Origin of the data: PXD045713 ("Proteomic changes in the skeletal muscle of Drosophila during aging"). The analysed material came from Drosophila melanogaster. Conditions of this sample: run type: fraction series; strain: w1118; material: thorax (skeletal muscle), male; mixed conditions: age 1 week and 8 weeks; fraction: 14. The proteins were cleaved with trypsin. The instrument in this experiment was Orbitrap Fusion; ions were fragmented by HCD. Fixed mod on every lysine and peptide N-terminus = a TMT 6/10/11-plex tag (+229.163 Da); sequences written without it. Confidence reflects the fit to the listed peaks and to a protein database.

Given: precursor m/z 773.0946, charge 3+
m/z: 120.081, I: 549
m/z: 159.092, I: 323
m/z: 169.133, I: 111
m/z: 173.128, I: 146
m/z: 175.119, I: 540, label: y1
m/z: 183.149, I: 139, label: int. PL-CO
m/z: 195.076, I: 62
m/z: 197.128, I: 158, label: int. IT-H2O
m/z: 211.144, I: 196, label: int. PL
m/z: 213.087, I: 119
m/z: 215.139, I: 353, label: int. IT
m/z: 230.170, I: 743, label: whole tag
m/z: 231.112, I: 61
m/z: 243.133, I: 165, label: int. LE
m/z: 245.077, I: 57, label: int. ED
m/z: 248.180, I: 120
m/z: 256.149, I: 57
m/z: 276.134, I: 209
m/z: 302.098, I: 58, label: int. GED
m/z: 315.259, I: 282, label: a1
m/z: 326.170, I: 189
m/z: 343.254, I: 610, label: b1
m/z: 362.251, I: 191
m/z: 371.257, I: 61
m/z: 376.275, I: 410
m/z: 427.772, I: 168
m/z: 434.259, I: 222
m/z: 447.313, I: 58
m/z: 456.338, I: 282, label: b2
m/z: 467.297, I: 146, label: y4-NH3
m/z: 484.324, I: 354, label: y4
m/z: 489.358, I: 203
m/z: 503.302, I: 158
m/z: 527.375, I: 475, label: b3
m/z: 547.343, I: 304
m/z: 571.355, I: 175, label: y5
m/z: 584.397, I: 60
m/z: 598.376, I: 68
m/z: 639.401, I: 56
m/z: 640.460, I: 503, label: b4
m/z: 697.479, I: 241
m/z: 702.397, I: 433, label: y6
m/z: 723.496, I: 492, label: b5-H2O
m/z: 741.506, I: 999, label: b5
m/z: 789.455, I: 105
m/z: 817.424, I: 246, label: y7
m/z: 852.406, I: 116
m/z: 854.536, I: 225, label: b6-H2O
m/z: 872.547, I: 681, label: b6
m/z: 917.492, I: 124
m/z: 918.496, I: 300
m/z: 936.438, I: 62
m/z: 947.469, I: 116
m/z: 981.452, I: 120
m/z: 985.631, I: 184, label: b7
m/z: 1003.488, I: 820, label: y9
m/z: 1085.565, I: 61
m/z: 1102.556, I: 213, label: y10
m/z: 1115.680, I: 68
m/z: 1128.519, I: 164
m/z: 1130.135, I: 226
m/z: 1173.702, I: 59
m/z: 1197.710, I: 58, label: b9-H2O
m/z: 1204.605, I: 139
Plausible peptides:
- IIAITMLETVGEDMSPLVR (prob. 0.99)
Modified residues: only the fixed ones; Chemical formula: C99[13C]4H178N23[15N]O31S2; Calculated mass: 2316.2636 Da; Mass error: -0.7 ppm; Explained intensity: 62%; Backbone bonds with an ion: 14 of 18; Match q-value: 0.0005; Observed mass: 2316.262 Da